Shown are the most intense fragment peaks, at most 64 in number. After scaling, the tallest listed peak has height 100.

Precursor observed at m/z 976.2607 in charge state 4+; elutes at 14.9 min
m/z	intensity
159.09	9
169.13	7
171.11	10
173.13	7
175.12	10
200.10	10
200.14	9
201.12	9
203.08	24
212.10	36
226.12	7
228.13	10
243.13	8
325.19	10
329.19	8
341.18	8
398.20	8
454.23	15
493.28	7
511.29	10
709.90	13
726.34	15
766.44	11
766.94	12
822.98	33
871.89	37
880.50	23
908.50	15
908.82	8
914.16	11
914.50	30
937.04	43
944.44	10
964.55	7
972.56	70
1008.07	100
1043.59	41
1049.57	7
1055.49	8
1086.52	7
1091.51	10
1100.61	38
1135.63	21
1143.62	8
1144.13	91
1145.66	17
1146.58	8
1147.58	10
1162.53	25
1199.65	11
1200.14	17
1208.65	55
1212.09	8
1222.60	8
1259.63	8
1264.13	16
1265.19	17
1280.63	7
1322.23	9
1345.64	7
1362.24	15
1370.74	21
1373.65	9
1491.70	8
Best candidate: GLSTGLGDEGGFAPNLESNAAALDLILEAIEIAGHRPGR [99%]
Molecular formula: C169H273N49O57
Calculated monoisotopic mass: 3900.9970 Da
Error: +4.3 ppm
Bonds covered: 19 of 38
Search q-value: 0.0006
Peak identities: b2 171.11, LS-CO internal 173.13, y1 175.12, NL-CO internal 200.14, LS internal 201.12, PN internal 212.10, NL internal 228.13, LE internal 243.13, PNL internal 325.19, y3 329.19, b4-H2O 341.18, b5-H2O 398.20, PNLE internal 454.23, y13(2+) 709.90, y14(2+) 766.44, y14(2+)+i 766.94, y15(2+) 822.98, y16(2+) 880.50, y26(3+) 914.16, y26(3+)+i 914.50, y17(2+) 937.04, b11 944.44, y18(2+) 972.56, y19(2+) 1008.07, y20(2+) 1043.59, b12 1091.51, y21(2+) 1100.61, y22(2+) 1144.13, b13 1162.53, y23-H2O(2+) 1199.65, y23-NH3(2+) 1200.14, y23(2+) 1208.65, y24(2+) 1265.19, y25(2+) 1322.23, a15 1345.64, y26-NH3(2+) 1362.24, y26(2+) 1370.74, b15 1373.65

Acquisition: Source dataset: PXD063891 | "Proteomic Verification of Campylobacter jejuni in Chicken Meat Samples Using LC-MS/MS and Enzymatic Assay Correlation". The peptides come from proteins digested with trypsin. Data were collected on Orbitrap Exploris 240.